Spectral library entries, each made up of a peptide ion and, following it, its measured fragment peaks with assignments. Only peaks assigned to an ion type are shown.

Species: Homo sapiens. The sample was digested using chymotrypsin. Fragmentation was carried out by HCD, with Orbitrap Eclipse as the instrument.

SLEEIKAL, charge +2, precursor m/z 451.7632
132.102 | 48 <y1> / 173.128 | 1000 <a2> / 200.140 | 20 <int(KA)> / 201.123 | 133 <b2> / 203.139 | 22 <y2>
215.139 | 41 <int(LE-CO)> / 231.098 | 15 <int(EE-CO)> / 241.082 | 39 <int(EE-H2O)> / 242.186 | 105 <int(IK)> / 243.134 | 27 <int(LE)>
259.093 | 121 <int(EE)> / 313.224 | 26 <y3-H2O> / 330.166 | 20 <b3> / 331.234 | 191 <y3> / 354.166 | 21 <int(LEE-H2O)>
371.229 | 11 <int(EIK)> / 372.177 | 53 <int(LEE)> / 442.266 | 32 <int(EIKA)> / 444.319 | 75 <y4> / 459.210 | 22 <b4>
500.271 | 21 <int(EEIK)> / 555.349 | 34 <y5-H2O> / 573.361 | 44 <y5> / 684.392 | 54 <y6-H2O> / 702.402 | 141 <y6>
771.426 | 17 <b7>
Confidence: near certain

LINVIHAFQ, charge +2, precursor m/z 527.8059
120.081 | 269 <immonium F> / 130.049 | 103 <y1-NH3> / 147.076 | 121 <y1> / 199.180 | 1000 <a2> / 227.176 | 204 <b2>
294.146 | 50 <y2> / 322.188 | 104 <int(IHA)> / 327.204 | 100 <int(INV)> / 341.220 | 135 <b3> / 350.219 | 40 <int(VIH)>
356.171 | 55 <int(HAF)> / 464.264 | 264 <int(NVIH)> / 469.259 | 62 <int(IHAF)> / 484.235 | 46 <y4-H2O> / 502.243 | 357 <y4>
615.329 | 204 <y5> / 714.399 | 123 <y6> / 761.477 | 41 <b7> / 811.421 | 69 <y7-NH3> / 828.441 | 509 <y7>
941.532 | 60 <y8>
Confidence: near certain

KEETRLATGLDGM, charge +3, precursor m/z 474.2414
150.058 | 1000 <y1> / 207.080 | 461 <y2> / 240.133 | 240 <b2-H2O> / 387.187 | 145 <b3> / 484.763 | 188 <b9-H2O 2+>
485.260 | 204 <b9-H2O 2+ isotope> / 493.768 | 624 <b9 2+> / 541.300 | 129 <b10-H2O 2+> / 550.309 | 414 <b10 2+> / 599.314 | 227 <b11-NH3 2+>
607.823 | 476 <b11 2+> / 627.327 | 276 <b12-H2O 2+> / 636.334 | 184 <b12 2+> / 644.336 | 174 <b5> / 757.421 | 121 <b6>
828.461 | 237 <b7> / 969.499 | 130 <b9-NH3> / 986.522 | 486 <b9>
Confidence: near certain

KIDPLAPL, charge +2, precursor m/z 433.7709
211.144 | 47 <y2-H2O> / 214.192 | 20 <a2> / 229.155 | 1000 <y2> / 282.181 | 143 <y3-H2O> / 300.192 | 37 <y3>
326.171 | 76 <int(IDP)> / 339.203 | 23 <b3-H2O> / 357.214 | 122 <b3> / 397.209 | 130 <int(DPLA)> / 454.267 | 37 <b4>
539.353 | 27 <a5> / 567.351 | 60 <b5> / 610.392 | 113 <a6> / 620.376 | 20 <b6-H2O> / 638.387 | 267 <b6>
Confidence: near certain